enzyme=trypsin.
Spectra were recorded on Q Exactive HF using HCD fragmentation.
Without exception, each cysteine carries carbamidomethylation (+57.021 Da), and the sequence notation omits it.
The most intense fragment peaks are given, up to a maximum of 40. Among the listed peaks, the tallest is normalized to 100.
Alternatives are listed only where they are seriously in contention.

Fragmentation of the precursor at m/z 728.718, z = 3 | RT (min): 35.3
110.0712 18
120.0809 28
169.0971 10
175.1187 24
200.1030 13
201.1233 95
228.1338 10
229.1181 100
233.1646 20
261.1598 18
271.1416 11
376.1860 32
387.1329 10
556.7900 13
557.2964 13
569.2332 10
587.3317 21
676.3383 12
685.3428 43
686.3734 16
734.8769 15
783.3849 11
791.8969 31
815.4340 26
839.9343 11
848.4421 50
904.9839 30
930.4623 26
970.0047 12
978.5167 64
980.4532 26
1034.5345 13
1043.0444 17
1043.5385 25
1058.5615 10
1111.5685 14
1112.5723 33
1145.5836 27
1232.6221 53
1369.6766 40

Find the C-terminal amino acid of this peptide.
Arginine (R).

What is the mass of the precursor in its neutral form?
2183.132 Da, found by subtracting 1.00728 from the m/z and multiplying the difference by 3.

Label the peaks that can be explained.
229.12  b2
201.12  a2
978.52  y17^2
1232.62  y11
848.44  y15^2
685.34  y12^2
1369.68  y12
376.19  b3
791.90  y14^2
904.98  y16^2
120.08  Imm-F
1145.58  y10
930.46  y8
815.43  y7
1043.54  y18^2 isotope
175.12  y1
233.16  internal FL-CO
261.16  internal FL
110.07  Imm-H
1043.04  y18^2
734.88  y13^2
1034.53  y18-NH3^2
970.00  y17-NH3^2
676.34  y12-H2O^2
839.93  y15-NH3^2
783.38  y14-NH3^2
1058.56  y9
228.13  internal LN

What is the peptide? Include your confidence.
VEFLLNVHSSKDEVQNAVR 99%

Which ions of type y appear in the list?
y1, y7, y8, y9, y10, y11, y12, y13, y14, y15, y16, y17 and y18.